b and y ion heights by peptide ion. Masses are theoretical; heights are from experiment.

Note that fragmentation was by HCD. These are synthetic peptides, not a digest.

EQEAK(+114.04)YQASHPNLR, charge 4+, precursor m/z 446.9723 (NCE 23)
175.119 | 10 [y1],
250.153 | 160 [y4++],
258.108 | 50 [b2],
308.167 | 30 [y8+++],
318.682 | 80 [y5++],
350.667 | 30 [b5++],
362.198 | 140 [y6++],
362.521 | 170 [y9+++],
387.151 | 20 [b3],
397.717 | 910 [y7++],
402.246 | 20 [y3],
432.198 | 30 [b6++],
443.234 | 540 [y10+++],
458.188 | 20 [b4],
461.746 | 680 [y8++],
466.913 | 320 [y11+++],
499.299 | 290 [y4],
509.927 | 110 [y12+++],
543.278 | 1000 [y9++],
552.613 | 20 [y13+++],
636.358 | 40 [y5],
700.326 | 20 [b5],
723.390 | 40 [y6],
794.427 | 40 [y7],
863.389 | 10 [b6]

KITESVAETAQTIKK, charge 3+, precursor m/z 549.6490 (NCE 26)
147.113 | 106 [y1],
242.186 | 96 [b2],
275.208 | 85 [y2],
329.692 | 53 [b6++],
344.721 | 32 [y6++],
365.211 | 96 [b7++],
388.292 | 43 [y3],
395.245 | 202 [y7++],
429.732 | 32 [b8++],
459.766 | 43 [y8++],
480.256 | 53 [b9++],
489.340 | 96 [y4],
495.285 | 181 [y9++],
515.774 | 43 [b10++],
559.309 | 128 [b5],
588.335 | 106 [y11++],
617.398 | 202 [y5],
630.328 | 43 [b12++],
652.856 | 53 [y12++],
658.377 | 245 [b6],
688.435 | 192 [y6],
703.380 | 1000 [y13++],
729.414 | 181 [b7],
750.917 | 43 [b14++],
759.922 | 575 [y14++],
789.483 | 287 [y7],
858.457 | 160 [b8],
918.525 | 181 [y8],
959.504 | 32 [b9],
989.563 | 181 [y9],
1175.663 | 43 [y11]

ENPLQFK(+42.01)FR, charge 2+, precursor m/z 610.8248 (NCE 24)
175.119 | 30 [y1],
244.093 | 110 [b2],
322.187 | 60 [y2],
341.146 | 20 [b3],
454.230 | 30 [b4],
489.282 | 1000 [y7++],
492.293 | 110 [y3],
546.303 | 30 [y8++],
582.288 | 10 [b5],
639.361 | 300 [y4],
729.357 | 10 [b6],
767.420 | 270 [y5],
880.504 | 50 [y6],
977.557 | 260 [y7]